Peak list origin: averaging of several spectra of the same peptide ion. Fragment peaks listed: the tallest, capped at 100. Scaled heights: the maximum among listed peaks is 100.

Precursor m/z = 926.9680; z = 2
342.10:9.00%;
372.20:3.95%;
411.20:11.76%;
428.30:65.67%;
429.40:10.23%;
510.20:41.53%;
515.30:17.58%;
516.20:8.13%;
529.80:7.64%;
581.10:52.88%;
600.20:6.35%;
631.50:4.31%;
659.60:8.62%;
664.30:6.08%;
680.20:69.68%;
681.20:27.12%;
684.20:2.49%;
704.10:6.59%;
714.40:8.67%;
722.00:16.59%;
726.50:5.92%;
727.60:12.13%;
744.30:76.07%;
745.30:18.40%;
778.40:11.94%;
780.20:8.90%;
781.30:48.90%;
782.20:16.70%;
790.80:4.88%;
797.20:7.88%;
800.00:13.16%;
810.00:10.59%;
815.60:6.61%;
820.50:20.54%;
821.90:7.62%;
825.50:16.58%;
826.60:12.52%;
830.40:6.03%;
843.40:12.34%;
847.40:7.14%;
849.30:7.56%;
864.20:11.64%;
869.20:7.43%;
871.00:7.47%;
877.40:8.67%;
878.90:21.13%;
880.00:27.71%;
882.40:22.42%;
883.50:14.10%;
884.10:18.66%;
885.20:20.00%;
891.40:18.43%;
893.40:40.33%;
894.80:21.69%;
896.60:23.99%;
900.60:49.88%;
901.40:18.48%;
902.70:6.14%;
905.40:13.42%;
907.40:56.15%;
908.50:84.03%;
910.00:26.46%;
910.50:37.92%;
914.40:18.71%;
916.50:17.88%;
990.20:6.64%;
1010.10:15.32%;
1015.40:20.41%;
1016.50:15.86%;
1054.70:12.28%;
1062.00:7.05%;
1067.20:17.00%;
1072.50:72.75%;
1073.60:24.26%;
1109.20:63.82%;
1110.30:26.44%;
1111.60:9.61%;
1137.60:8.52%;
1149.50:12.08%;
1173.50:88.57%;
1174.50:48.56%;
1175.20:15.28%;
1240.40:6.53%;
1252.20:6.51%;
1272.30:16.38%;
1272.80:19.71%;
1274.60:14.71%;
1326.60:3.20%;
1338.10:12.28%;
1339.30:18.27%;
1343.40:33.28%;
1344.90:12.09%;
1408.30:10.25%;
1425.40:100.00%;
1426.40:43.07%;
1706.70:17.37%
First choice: Q[Gln->pyro-Glu]DAIVAVTGDGVNDSPALK, almost certain
PTMs: cyclisation to pyroglutamate on Q1
Chemical formula: C79H129N21O30
Monoisotopic mass: 1851.9214 Da
Explained intensity: 53%
Source protein: Potassium-transporting ATPase alpha chain 2 (Atp12a, P54708)
Location: 720-738
Residues the ladder does not order: Q1-A3, N13-D14, P16-L18
Peak annotations: 428.30 = y4, 515.30 = y5, 744.30 = y7, 843.40 = y8, 900.60 = y9, 1015.40 = y10, 1072.50 = y11, 1173.50 = y12, 1272.80 = y13, 1343.40 = y14, 722.00 = y15++, 778.40 = y16++, 510.20 = b5, 581.10 = b6, 680.20 = b7, 781.30 = b8, 1425.40 = b15, 1706.70 = b18, 882.40 = y9-H2O, 1326.60 = y14-NH3, 411.20 = b4 or y4-NH3, 429.40 = y4 isotope, 516.20 = y5 isotope, 681.20 = b7 isotope, 745.30 = y7 isotope, 782.20 = b8 isotope, 883.50 = y9-H2O isotope, 901.40 = y9 isotope, 1016.50 = y10 isotope, 1073.60 = y11 isotope, 1174.50 = y12 isotope, 1426.40 = b15 isotope

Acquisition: Derived from Rattus norvegicus. Tandem mass spectra were obtained by CID. MS2 resolution: low (0.5 m/z tolerance).